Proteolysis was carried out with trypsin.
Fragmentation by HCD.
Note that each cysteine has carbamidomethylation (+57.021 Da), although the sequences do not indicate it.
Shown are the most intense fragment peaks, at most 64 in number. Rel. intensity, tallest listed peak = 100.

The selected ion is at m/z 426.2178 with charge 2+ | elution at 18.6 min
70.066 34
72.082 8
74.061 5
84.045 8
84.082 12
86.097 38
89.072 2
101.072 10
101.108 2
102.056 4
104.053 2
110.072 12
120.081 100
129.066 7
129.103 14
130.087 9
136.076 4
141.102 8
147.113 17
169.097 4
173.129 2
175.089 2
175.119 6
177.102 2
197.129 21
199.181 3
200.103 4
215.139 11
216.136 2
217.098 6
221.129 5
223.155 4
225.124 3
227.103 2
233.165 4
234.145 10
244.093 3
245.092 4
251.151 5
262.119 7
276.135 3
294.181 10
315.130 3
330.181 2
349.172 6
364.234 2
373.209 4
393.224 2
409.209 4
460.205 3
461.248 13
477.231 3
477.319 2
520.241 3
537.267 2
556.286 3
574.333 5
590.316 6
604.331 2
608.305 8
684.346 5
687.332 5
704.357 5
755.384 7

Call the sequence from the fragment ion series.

The uncharged mass of the precursor at m/z 426.2178 (2+) is 850.421 Da.

Reading from the C-terminal end, the y series starts at water plus a proton (19.018):
y1 147.113: +128.095 = K
y2 234.145: +87.032 = S
y3 349.172: +115.027 = D
y4 477.231: +128.059 = Q
y5 590.316: +113.085 = L/I
y6 704.357: +114.041 = N
The whole peptide (MH+) lies 147.07 above the last y ion, matching F

The assignment is FNLQDSK, and calculation gives its mass as 850.418 Da. The mass differences alone cannot distinguish L from I.

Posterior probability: 0.99
Peak assignments: y1 147.113, y2 234.145, y3 349.172, y4 477.231, y5 590.316, y6 704.357, b2 262.119, y1-H2O 129.103, y1-NH3 130.087, y2-H2O 216.136, y4-NH3 460.205, y6-NH3 687.332, b2-NH3 245.092, internal-QD 244.093, imm. Q-NH3 84.045, imm. K-NH3 84.082, imm. L/I 86.097, imm. Q 101.072, imm. K 101.108, imm. F 120.081